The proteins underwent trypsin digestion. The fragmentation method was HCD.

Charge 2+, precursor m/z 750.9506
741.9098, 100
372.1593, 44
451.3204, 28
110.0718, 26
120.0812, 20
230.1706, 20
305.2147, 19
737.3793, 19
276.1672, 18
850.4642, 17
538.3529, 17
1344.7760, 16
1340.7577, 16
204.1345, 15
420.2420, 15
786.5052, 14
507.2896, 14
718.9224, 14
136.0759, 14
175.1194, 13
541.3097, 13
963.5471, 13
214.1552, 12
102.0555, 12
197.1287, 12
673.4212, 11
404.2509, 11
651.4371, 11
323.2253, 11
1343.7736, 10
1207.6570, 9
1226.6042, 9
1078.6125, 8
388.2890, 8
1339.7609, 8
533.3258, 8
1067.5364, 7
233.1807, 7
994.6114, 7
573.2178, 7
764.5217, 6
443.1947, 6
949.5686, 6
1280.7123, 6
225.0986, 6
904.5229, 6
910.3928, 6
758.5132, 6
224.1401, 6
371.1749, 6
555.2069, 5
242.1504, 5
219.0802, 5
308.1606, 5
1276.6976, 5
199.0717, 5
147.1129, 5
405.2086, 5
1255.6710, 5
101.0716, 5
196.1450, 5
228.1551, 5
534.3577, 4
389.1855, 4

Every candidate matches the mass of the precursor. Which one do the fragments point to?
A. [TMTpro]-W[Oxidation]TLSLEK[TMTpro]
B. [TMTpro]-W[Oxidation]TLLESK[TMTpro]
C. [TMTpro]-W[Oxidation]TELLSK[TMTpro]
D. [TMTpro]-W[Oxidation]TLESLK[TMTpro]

The answer is C. Tally of matched b and y ions: 3 for A, 5 for B, 9 for C and 5 for D.

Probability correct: 90%
Fragment assignments: 451.3204 -> y1 | 305.2147 -> cleaved tag | 737.3793 -> b3 | 850.4642 -> b4 | 538.3529 -> y2 | 507.2896 -> b1 | 963.5471 -> b5 | 102.0555 -> imm(E) | 651.4371 -> y3 | 994.6114 -> y6 | 764.5217 -> y4